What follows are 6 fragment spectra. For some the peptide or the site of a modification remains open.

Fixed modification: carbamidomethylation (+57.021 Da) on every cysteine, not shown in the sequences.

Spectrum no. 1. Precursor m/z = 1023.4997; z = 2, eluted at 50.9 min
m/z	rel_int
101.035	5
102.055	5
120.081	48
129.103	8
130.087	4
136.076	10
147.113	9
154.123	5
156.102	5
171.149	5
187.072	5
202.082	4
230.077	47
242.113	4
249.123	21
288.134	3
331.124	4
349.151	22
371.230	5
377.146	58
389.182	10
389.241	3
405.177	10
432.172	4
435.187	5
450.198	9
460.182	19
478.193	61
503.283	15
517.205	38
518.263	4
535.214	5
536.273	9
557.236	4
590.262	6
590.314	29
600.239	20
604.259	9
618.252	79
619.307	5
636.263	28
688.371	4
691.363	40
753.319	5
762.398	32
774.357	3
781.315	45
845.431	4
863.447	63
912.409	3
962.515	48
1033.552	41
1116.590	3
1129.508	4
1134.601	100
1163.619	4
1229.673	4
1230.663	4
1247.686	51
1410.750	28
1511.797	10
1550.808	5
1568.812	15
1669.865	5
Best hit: [+43.0058]-GEFTGTYITAVTATSNEIK
Confidence in the match: highly likely, 90%
Alternative assignments: none in contention
Peaks accounted for: 101.035 (b1), 102.055 (E immonium), 120.081 (F immonium), 129.103 (y1-H2O), 130.087 (y1-NH3), 136.076 (Y immonium), 147.113 (y1), 202.082 (a2), 230.077 (b2), 249.123 (int. FT), 331.124 (int. SNE), 349.151 (a3), 371.230 (y3-H2O), 377.146 (b3), 389.241 (y3), 432.172 (int. TSNE), 435.187 (int. EFTG), 450.198 (a4), 460.182 (b4-H2O), 478.193 (b4), 503.283 (y4), 517.205 (b5-H2O), 535.214 (b5), 590.314 (y5), 618.252 (b6-H2O), 636.263 (b6), 691.363 (y6), 762.398 (y7), 781.315 (b7-H2O), 845.431 (y8-H2O), 863.447 (y8), 912.409 (b8), 962.515 (y9), 1033.552 (y10), 1116.590 (y11-H2O), 1134.601 (y11), 1229.673 (y12-H2O), 1230.663 (y12-NH3), 1247.686 (y12), 1410.750 (y13), 1511.797 (y14), 1550.808 (y15-H2O), 1568.812 (y15), 1669.865 (y16)

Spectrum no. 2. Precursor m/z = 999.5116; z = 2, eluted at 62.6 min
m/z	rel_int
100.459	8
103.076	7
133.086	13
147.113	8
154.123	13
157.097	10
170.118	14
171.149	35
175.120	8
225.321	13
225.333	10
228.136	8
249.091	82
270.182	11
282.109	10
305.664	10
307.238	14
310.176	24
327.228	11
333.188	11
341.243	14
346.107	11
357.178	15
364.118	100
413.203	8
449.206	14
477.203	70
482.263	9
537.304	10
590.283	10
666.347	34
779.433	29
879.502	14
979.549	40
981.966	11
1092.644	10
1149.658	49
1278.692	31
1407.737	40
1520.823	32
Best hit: M[+15.9949]TDLLEEGITVIENIYK as its M+1 isotope
Confidence in the match: almost certain, 99%
Alternative assignments: none in contention
Peaks accounted for: 147.113 (y1), 228.136 (int. NI), 249.091 (b2), 310.176 (y2), 346.107 (b3-H2O), 357.178 (int. IEN), 364.118 (b3), 413.203 (b4-CH4SO), 449.206 (a4), 477.203 (b4), 537.304 (y4), 590.283 (b5), 666.347 (y5), 779.433 (y6), 979.549 (y8), 1149.658 (y10), 1278.692 (y11), 1407.737 (y12), 1520.823 (y13)

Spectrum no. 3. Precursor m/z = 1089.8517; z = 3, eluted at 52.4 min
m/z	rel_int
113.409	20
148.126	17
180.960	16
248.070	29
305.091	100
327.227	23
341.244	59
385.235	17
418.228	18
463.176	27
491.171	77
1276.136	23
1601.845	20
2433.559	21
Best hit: [+43.0058]-GM[+15.9949]GWVQFSSQEELQNALQQEHHIIDGVK
Confidence in the match: about even, 40%
Alternative assignments: none in contention
Peaks accounted for: 248.070 (b2), 305.091 (b3), 418.228 (y4), 463.176 (a4), 491.171 (b4), 1601.845 (y14)

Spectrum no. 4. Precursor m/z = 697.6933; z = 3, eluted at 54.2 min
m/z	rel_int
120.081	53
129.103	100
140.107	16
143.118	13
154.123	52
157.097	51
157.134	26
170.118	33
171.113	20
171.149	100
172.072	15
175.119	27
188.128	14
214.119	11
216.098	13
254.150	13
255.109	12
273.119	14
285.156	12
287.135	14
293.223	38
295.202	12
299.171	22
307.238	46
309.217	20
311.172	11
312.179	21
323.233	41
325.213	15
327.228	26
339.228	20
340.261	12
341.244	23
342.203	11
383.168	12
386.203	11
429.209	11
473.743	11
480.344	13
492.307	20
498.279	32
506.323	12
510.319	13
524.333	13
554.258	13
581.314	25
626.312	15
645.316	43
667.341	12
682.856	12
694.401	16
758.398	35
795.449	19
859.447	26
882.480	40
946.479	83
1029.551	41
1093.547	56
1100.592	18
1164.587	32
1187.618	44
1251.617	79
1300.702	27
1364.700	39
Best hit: [+43.0058]-LGNTQGIISAFSTIM[+15.9949]SVHR
Confidence in the match: about even, 55%
Alternative assignments: none in contention
Peaks accounted for: 120.081 (F immonium), 129.103 (a1), 143.118 (int. GI-CO), 157.097 (b1), 171.113 (int. GI), 172.072 (int. GN), 175.119 (y1), 214.119 (b2), 216.098 (int. NT), 255.109 (int. GNT-H2O), 273.119 (int. GNT), 287.135 (int. TQG), 299.171 (int. QGI), 312.179 (y2), 429.209 (b4), 473.743 (y8 2+), 498.279 (y4), 581.314 (y5-CH4SO), 626.312 (y11 2+), 645.316 (y5), 682.856 (y12 2+), 694.401 (y6-CH4SO), 758.398 (y6), 795.449 (y7-CH4SO), 859.447 (y7), 882.480 (y8-CH4SO), 946.479 (y8), 1029.551 (y9-CH4SO), 1093.547 (y9), 1100.592 (y10-CH4SO), 1164.587 (y10), 1187.618 (y11-CH4SO), 1251.617 (y11), 1300.702 (y12-CH4SO), 1364.700 (y12)

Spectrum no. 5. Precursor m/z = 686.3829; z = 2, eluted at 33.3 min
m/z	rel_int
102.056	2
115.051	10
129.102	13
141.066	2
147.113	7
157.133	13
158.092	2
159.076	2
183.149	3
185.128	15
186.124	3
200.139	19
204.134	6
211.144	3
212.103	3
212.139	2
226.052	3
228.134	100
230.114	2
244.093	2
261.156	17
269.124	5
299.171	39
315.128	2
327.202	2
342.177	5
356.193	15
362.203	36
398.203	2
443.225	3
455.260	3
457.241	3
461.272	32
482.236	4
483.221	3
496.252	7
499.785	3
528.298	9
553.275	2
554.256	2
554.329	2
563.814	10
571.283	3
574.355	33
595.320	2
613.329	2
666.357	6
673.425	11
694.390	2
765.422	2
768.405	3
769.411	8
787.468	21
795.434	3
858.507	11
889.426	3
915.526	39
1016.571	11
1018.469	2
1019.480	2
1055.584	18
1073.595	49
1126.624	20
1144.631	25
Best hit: [+43.0058]-AIAGTGANVIVTGGK
Confidence in the match: highly likely, 90%
Alternative assignments: none in contention
Peaks accounted for: 115.051 (b1), 129.102 (y1-H2O), 141.066 (int. GT-H2O), 147.113 (y1), 157.133 (int. IA-CO), 159.076 (int. GT), 185.128 (int. IA), 186.124 (y2-H2O), 200.139 (a2), 204.134 (y2), 212.103 (int. AGT-H2O), 228.134 (b2), 230.114 (int. AGT), 261.156 (y3), 299.171 (b3), 327.202 (int. NVI), 342.177 (int. GANV), 356.193 (b4), 362.203 (y4), 457.241 (b5), 461.272 (y5), 496.252 (b6-H2O), 499.785 (y11-H2O 2+), 528.298 (y12-H2O 2+), 563.814 (y13-H2O 2+), 574.355 (y6), 673.425 (y7), 787.468 (y8), 858.507 (y9), 915.526 (y10), 1016.571 (y11), 1055.584 (y12-H2O), 1073.595 (y12), 1126.624 (y13-H2O), 1144.631 (y13)

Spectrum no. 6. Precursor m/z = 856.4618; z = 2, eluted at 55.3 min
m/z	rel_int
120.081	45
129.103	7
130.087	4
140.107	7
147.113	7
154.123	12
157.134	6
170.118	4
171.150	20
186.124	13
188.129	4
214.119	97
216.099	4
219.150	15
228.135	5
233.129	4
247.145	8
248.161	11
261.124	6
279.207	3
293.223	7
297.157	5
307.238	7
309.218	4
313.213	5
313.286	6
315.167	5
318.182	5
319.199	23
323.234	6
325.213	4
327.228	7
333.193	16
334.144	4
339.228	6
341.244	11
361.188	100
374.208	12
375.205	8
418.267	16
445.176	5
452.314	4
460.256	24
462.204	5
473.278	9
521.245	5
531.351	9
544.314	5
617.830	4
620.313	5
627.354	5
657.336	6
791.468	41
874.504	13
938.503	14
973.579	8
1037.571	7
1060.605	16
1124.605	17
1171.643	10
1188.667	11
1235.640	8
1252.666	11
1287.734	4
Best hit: [+43.0058]-GIFVQSVM[+15.9949]PYLVATK
Confidence in the match: highly likely, 90%
Alternative assignments: none in contention
Peaks accounted for: 120.081 (F immonium), 129.103 (y1-H2O), 130.087 (y1-NH3), 147.113 (y1), 186.124 (a2), 214.119 (b2), 216.099 (int. QS), 219.150 (int. FV-CO), 228.135 (int. VQ), 233.129 (int. PY-CO), 247.145 (int. FV), 248.161 (y2), 261.124 (int. PY), 297.157 (int. VQS-H2O), 315.167 (int. VQS), 319.199 (y3), 333.193 (a3), 334.144 (int. SVM[+15.9949]), 361.188 (b3), 374.208 (int. PYL), 375.205 (int. FVQ), 418.267 (y4), 460.256 (b4), 462.204 (int. QSVM[+15.9949]), 473.278 (int. PYLV), 521.245 (int. M[+15.9949]PYL), 531.351 (y5), 544.314 (int. PYLVA), 617.830 (y11-H2O 2+), 657.336 (b6-H2O), 791.468 (y7), 874.504 (y8-CH4SO), 938.503 (y8), 973.579 (y9-CH4SO), 1037.571 (y9), 1060.605 (y10-CH4SO), 1124.605 (y10), 1188.667 (y11-CH4SO), 1235.640 (y11-NH3), 1252.666 (y11), 1287.734 (y12-CH4SO)

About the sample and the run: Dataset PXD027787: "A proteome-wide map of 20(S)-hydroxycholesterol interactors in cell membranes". This sample is of Mus musculus origin. Sample details: strain: NIH3T3; material: cell lysate; extract: biotinylated 20(S)-hydroxycholesterol probe pulldown. The digestion used trypsin. MS/MS fragmentation: HCD.